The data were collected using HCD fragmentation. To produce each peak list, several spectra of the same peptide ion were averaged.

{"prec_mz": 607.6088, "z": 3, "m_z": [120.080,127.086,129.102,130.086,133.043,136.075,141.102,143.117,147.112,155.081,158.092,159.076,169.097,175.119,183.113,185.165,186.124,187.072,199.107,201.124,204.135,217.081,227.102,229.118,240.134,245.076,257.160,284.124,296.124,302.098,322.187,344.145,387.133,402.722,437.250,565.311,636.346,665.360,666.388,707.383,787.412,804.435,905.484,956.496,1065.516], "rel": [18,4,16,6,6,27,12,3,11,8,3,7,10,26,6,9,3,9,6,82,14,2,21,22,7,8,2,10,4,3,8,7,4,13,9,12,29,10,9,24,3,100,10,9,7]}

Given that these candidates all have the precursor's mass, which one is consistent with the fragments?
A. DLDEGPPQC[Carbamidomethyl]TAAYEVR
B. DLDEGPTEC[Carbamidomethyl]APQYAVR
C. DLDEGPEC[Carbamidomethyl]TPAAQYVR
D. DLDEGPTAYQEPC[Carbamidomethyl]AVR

(C)

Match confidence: very strong
Fragment annotation:
ion	m/z
y7	804.435
a2	201.124
y5	636.346
Imm-Y	136.075
y1	175.119
y6	707.383
b2	229.118
int. PE	227.102
y7^2	402.722
int. PA-CO	141.102
y4	565.311
int. EGP	284.124
int. PA	169.097
y8	905.484
int. EG	187.072
y3	437.250
int. GP	155.081
int. DE	245.076
b3	344.145
int. PAA	240.134
int. EG-CO	159.076
y9	1065.516
Imm-C(cam)	133.043
int. TP	199.107
int. GP-CO	127.086
int. PEC[Carbamidomethyl]	387.133
y1-NH3	158.092
int. DEG	302.098
y7-NH3	787.412
int. DE-CO	217.081
y2-NH3	257.160